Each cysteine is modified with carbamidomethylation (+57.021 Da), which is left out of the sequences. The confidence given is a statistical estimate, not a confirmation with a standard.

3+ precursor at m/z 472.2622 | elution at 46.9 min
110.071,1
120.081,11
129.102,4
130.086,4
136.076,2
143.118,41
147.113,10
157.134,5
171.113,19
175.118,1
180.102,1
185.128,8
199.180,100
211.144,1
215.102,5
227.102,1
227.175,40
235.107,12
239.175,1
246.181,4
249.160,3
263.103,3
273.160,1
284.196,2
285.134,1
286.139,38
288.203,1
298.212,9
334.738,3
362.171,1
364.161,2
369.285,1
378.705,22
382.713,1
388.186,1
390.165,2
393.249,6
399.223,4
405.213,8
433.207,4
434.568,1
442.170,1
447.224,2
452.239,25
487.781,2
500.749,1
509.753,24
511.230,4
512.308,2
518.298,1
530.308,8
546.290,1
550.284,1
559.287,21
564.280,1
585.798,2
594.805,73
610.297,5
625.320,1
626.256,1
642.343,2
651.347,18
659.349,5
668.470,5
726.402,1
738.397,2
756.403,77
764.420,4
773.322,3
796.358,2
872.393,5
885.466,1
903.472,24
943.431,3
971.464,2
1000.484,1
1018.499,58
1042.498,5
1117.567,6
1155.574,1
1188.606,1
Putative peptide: LLAVDFPEHFVK - 99%
PTMs: none | Formula: C69H103N15O17 | Cleavages seen: 11 of 11 | Measured neutral mass: 1413.765 Da | Residues the ladder does not order: none
Annotated peaks:
110.071 immonium H
120.081 immonium F
129.102 y1-H2O
130.086 y1-NH3
143.118 int(AV-CO)
147.113 y1
157.134 int(LA-CO)
171.113 int(AV)
185.128 int(LA)
199.180 a2
215.102 int(VD)
227.102 int(PE)
227.175 b2
235.107 int(DF-CO)
246.181 y2
263.103 int(DF)
284.196 int(LAV)
285.134 int(HF)
286.139 int(AVD)
298.212 b3
362.171 int(VDF)
364.161 int(PEH)
378.705 y6(2+)
393.249 y3
399.223 int(LAVD)
433.207 int(AVDF)
434.568 y11(3+)
452.239 y7(2+)
500.749 y8-H2O(2+)
509.753 y8(2+)
511.230 int(FPEH)
512.308 b5
530.308 y4
550.284 y9-H2O(2+)
559.287 y9(2+)
585.798 y10-H2O(2+)
594.805 y10(2+)
610.297 int(PEHFV)
642.343 y11-H2O(2+)
651.347 y11(2+)
659.349 y5
738.397 y6-H2O
756.403 y6
885.466 b8
903.472 y7
1000.484 y8-H2O
1018.499 y8
1117.567 y9
1188.606 y10

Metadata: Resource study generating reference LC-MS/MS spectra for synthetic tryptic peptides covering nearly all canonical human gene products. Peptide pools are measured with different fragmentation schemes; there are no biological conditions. Experimental condition: run type: standard. Fragmented by HCD. The sample consists of synthetic peptides.